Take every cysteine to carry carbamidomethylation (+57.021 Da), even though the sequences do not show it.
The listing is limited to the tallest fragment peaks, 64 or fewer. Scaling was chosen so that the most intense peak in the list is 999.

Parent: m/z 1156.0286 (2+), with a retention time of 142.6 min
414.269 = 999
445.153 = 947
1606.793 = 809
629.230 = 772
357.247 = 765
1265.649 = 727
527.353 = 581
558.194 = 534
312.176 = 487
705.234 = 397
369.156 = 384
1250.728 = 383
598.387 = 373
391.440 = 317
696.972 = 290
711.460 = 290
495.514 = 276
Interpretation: [Gln->pyro-Glu]-QMAMMEPMIGFAHGQINFFK, probability 0.60
Observed mass: 2310.043 Da
Identified fragments:
y11	1265.649
y14	1606.793
b4	445.153
b6	705.234
b5-H2O	558.194

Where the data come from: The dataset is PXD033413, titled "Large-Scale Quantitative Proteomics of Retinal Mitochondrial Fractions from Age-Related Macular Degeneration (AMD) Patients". The sample was obtained from Homo sapiens. Experimental condition: material: retinal pigment epithelium, organelle-enriched fraction; clinical group: early AMD (Minnesota Grading System stage 2). The protein sample was treated with trypsin for digestion. Instrument = Orbitrap Fusion Lumos.